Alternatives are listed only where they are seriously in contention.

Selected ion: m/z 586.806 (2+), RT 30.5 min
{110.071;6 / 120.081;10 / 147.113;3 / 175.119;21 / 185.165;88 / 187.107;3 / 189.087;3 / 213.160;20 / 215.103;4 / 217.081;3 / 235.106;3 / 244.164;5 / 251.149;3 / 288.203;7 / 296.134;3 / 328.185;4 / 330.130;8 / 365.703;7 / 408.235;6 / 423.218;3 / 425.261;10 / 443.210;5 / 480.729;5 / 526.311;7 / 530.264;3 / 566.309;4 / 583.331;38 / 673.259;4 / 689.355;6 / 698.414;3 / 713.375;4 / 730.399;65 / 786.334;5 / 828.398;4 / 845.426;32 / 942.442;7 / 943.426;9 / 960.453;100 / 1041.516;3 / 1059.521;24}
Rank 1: IVDDFGTHLR
Estimated confidence: confident, 99%
Modifications: none; Neutral mass: 1171.597 Da
Peak labels:
960.453 → y8
185.165 → a2
730.399 → y6
583.331 → y5
845.426 → y7
1059.521 → y9
175.119 → y1
213.160 → b2
120.081 → imm(F)
425.261 → y3
943.426 → y8-NH3
330.130 → internal VDD
942.442 → y8-H2O
365.703 → y6²⁺
288.203 → y2
526.311 → y4
408.235 → y3-NH3
110.071 → imm(H)
480.729 → y8²⁺
443.210 → b4
713.375 → y6-NH3
566.309 → y5-NH3
215.103 → internal VD
328.185 → b3
828.398 → y7-NH3
530.264 → y9²⁺
187.107 → internal VD-CO
423.218 → y7²⁺
296.134 → internal GTH
251.149 → internal HL
1041.516 → y9-H2O

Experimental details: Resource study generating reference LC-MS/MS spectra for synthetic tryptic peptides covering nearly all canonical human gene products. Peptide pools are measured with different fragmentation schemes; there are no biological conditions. The sample: run type: standard. The fragmentation method was HCD. Source: synthetic peptides.